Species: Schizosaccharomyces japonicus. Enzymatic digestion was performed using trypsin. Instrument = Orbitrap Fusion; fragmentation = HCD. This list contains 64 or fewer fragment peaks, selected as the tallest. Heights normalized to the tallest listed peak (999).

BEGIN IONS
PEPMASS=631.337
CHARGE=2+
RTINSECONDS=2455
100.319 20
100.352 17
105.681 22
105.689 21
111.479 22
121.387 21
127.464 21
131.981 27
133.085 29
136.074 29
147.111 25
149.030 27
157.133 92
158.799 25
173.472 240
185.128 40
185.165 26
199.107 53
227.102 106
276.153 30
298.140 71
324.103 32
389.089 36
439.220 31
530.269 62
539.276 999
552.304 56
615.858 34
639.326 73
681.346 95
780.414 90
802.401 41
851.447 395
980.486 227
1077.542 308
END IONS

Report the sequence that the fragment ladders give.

The precursor ion at m/z 631.337 carries charge 2+, so its neutral mass is 1260.659 Da.

Here is the y series, read from the C-terminus and starting from water plus a proton (19.018):
y1 147.111: +128.093 = K
y2 276.153: +129.042 = E
y3 439.220: +163.067 = Y
y4 552.304: +113.084 = L/I
y5 681.346: +129.042 = E
y6 780.414: +99.068 = V
y7 851.447: +71.033 = A
y8 980.486: +129.039 = E
y9 1077.542: +97.056 = P
Last y ion to whole peptide (MH+): 184.12 = maybe A + L/I; order not shown

What the steps support is [184.12 Da]PEAVELYEK; they leave the rest open. Leu and Ile weigh the same, so both are written L.

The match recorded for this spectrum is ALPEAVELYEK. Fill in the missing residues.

184.12 Da is AL, whose residues add up to 184.121.
The peptide's calculated mass is 1260.660 Da.

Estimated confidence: firm, 99%
Identified fragments: {"136.074": "imm(Y)", "147.111": "y1", "157.133": "a2", "185.128": "b2", "199.107": "int PE-CO", "227.102": "int PE", "276.153": "y2", "298.140": "int PEA", "439.220": "y3", "530.269": "y9-H2O²⁺", "539.276": "y9²⁺", "552.304": "y4", "681.346": "y5", "780.414": "y6", "851.447": "y7", "980.486": "y8", "1077.542": "y9"}